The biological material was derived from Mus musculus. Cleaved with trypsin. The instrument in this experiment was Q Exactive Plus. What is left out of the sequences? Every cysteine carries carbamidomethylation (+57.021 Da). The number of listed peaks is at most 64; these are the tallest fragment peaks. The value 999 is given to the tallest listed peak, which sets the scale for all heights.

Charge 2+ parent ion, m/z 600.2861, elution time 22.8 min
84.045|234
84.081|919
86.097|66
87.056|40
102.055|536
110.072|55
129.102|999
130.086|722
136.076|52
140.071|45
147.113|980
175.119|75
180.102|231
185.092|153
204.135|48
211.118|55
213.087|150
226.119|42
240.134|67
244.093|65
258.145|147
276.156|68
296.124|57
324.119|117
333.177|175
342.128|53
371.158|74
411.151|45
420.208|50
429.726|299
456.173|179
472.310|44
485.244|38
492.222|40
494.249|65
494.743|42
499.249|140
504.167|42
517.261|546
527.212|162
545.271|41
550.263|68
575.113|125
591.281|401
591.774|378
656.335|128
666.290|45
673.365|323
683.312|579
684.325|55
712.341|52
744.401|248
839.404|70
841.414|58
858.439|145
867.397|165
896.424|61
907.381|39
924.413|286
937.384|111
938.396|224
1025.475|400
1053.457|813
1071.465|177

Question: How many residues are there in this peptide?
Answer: Residue count: 11.

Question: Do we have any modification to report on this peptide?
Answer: Yes, the peptide bears cyclisation to pyroglutamate on the N-terminus.

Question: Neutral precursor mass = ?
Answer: M = (m/z − 1.00728) × 2 = 1198.558 Da.

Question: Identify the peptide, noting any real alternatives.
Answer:
  (-17.03)-QTENARPSGEK	very strong

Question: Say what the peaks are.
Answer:
* 147.113 = y1
* 276.156 = y2
* 333.177 = y3
* 420.208 = y4
* 517.261 = y5
* 673.365 = y6
* 744.401 = y7
* 858.439 = y8
* 429.726 = y8²⁺
* 494.249 = y9²⁺
* 213.087 = b2
* 342.128 = b3
* 456.173 = b4
* 527.212 = b5
* 683.312 = b6
* 867.397 = b8
* 924.413 = b9
* 1053.457 = b10
* 129.102 = y1-H2O
* 130.086 = y1-NH3
* 258.145 = y2-H2O
* 499.249 = y5-H2O
* 656.335 = y6-NH3
* 841.414 = y8-NH3
* 485.244 = y9-H2O²⁺
* 324.119 = b3-H2O
* 666.290 = b6-NH3
* 907.381 = b9-NH3
* 84.045 = a1
* 185.092 = a2
* 839.404 = a8
* 896.424 = a9
* 591.281 = p-H2O²⁺
* 591.774 = p-NH3²⁺
* 244.093 = EN internal
* 371.158 = PSGE internal
* 84.081 = imm K-NH3
* 87.056 = imm N
* 102.055 = imm E

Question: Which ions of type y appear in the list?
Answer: y1, y2, y3, y4, y5, y6, y7, y8 and y9.

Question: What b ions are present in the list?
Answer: b2, b3, b4, b5, b6, b8, b9 and b10.

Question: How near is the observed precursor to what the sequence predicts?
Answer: Theoretical m/z 600.2862; mass error -0.2 ppm.